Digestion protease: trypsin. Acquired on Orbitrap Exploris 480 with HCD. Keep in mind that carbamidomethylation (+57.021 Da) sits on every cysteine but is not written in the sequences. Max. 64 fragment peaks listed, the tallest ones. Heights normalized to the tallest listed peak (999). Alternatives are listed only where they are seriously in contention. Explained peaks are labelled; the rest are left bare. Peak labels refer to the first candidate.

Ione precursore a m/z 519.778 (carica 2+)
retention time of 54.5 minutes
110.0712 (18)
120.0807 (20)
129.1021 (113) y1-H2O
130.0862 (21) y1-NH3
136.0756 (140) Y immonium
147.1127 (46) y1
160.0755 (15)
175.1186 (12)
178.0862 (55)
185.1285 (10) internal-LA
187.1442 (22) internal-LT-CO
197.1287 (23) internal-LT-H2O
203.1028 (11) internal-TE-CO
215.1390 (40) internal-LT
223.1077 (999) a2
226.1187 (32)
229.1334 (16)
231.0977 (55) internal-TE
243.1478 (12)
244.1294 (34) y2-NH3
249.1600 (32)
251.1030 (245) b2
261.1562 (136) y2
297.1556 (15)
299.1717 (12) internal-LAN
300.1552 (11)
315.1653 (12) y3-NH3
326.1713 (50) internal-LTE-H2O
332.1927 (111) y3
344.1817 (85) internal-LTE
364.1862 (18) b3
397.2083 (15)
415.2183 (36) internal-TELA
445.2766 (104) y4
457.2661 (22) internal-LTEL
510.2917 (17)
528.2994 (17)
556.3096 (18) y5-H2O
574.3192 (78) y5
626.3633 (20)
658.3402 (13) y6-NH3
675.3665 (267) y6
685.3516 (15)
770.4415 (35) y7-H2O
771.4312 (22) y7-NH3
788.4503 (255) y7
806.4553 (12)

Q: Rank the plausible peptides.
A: SYLTELANK (confidence 99%)

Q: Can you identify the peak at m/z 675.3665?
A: m/z 675.3665 corresponds to y6, i.e. the last 6 residues (TELANK), charge 1+.

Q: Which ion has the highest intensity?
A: The signal at m/z 223.1077 corresponds to a2, namely the first 2 residues (SY), charge 1+, minus CO.

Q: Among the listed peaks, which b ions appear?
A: b2 and b3.